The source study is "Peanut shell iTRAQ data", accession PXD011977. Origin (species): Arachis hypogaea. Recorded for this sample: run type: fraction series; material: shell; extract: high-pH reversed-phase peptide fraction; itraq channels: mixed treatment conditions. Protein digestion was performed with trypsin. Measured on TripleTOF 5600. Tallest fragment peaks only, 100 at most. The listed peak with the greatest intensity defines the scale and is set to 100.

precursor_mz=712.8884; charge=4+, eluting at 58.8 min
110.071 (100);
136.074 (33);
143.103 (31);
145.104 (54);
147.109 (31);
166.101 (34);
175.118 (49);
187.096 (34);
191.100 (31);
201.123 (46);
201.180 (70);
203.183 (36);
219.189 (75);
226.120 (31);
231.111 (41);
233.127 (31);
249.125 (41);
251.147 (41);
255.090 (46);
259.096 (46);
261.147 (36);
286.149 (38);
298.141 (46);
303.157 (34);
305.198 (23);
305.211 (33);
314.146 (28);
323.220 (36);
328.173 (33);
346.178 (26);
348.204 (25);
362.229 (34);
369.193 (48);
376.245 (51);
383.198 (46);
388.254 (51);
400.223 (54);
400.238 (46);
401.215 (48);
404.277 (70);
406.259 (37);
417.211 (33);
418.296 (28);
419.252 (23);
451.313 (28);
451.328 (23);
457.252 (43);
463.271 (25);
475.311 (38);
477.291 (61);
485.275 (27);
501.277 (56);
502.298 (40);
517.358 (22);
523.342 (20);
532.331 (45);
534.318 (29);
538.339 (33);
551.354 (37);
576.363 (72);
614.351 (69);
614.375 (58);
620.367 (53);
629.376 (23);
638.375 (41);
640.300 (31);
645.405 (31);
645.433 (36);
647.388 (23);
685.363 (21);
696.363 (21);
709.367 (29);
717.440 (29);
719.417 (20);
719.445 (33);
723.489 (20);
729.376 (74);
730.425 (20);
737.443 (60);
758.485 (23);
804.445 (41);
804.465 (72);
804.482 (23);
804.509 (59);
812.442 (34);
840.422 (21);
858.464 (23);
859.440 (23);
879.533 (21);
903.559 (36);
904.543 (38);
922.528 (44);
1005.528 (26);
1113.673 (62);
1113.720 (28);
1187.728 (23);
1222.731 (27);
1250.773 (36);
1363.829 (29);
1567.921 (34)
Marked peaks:
- immonium H, 110.071
- y1+, 175.118
- y4++, 251.147
- y2-NH3+, 286.149
- intact tag, 305.211
- internal-PLH, 348.204
- y3-NH3+, 383.198
- y3+, 400.223
- b1+, 406.259
- b2+, 477.291
- y4+, 501.277
- b3+, 576.363
- y5+, 614.351
- y6+, 729.376
- b5+, 804.482
- y7-H2O+, 840.422
- b6+, 903.559
- b14++, 922.528
- b8+, 1113.673
- b10+, 1363.829
- b12+, 1567.921
Call: (+304.21)-TAVLDVPLHLFGFEFEDITPQR
Probability correct: 99%
Mods: an iTRAQ 8-plex tag on the N-terminus | Chemical formula: C126[13C]7H202N31[15N]O37 | Monoisotopic mass: 2847.5114 Da | Cleavages seen: 14 of 21